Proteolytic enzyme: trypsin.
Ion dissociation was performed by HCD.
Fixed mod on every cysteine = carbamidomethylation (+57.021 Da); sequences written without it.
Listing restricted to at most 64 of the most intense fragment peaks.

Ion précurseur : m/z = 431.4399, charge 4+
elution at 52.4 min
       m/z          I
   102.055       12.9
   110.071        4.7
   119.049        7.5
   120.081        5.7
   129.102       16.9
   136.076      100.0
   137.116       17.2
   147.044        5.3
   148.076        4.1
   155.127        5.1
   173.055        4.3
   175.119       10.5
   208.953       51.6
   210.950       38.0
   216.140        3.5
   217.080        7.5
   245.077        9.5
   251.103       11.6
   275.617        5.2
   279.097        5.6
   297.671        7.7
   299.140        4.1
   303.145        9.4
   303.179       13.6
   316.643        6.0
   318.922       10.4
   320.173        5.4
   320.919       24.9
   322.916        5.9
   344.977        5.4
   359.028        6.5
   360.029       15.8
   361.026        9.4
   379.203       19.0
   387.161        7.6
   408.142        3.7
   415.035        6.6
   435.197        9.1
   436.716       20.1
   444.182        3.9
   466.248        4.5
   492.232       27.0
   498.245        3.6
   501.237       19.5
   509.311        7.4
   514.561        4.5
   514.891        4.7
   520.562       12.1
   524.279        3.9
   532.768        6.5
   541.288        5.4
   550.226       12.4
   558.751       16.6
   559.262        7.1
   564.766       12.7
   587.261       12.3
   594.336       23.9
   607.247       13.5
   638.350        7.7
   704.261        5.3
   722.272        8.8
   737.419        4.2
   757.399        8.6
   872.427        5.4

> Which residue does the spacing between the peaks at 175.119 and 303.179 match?
Peak-to-peak difference 128.060; matches glutamine (Q), residue mass 128.059.

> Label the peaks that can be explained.
y1 +R (175.119); y2 +Q (303.179); y3++ +K (216.140); y4 +Y (594.336); y4++ (297.671); y5 +Y (757.399); y5++ (379.203); y6 +D (872.427); y6++ (436.716); y7++ +E (501.237); y8++ +D (558.751); y9++ +G (587.261); y12+++ +RDD (520.562); b2 +YR (320.173); b3 +D (435.197); b4 +D (550.226); b4++ (275.617); b5 +G (607.247); b6 +D (722.272); y7-H2O++ (492.232); b2-NH3 (303.145); b6-H2O (704.261); internal DG (173.055); internal DE-CO (217.080); internal DE (245.077); internal DY-CO (251.103); internal DY (279.097); internal RDD (387.161); internal EDY (408.142); internal RDDG (444.182); immonium E (102.055); immonium Y (136.076)

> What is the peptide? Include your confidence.
YRDDGDEDYYKQR (firm, 99%)

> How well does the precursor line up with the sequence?
The calculated value is m/z 431.4393, and the resulting error is +1.4 ppm.

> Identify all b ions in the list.
b2, b3, b4, b5 and b6.